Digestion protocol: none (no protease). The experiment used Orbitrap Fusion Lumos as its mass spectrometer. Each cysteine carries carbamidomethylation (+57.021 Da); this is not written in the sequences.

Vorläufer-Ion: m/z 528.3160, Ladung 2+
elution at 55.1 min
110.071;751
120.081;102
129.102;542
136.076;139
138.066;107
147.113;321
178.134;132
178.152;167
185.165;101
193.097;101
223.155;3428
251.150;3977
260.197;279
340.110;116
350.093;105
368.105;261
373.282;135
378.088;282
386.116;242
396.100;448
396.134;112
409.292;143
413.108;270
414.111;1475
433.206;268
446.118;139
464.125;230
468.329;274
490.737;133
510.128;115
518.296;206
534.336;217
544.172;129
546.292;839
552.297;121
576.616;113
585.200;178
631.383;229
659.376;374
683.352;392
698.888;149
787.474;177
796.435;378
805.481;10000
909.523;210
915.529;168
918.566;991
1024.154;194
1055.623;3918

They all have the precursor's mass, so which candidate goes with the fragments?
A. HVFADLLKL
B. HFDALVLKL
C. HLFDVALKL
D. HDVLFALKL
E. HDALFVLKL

C, which is HLFDVALKL. b and y ions matched: 5 for A, 5 for B, 7 for C, 5 for D and 5 for E.

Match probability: 90%
What each peak is: 110.071: immonium H, 120.081: immonium F, 223.155: a2, 251.150: b2, 260.197: y2, 373.282: y3, 433.206: int FDVA, 683.352: b6, 787.474: y7-H2O, 796.435: b7, 805.481: y7, 918.566: y8, 1055.623: prec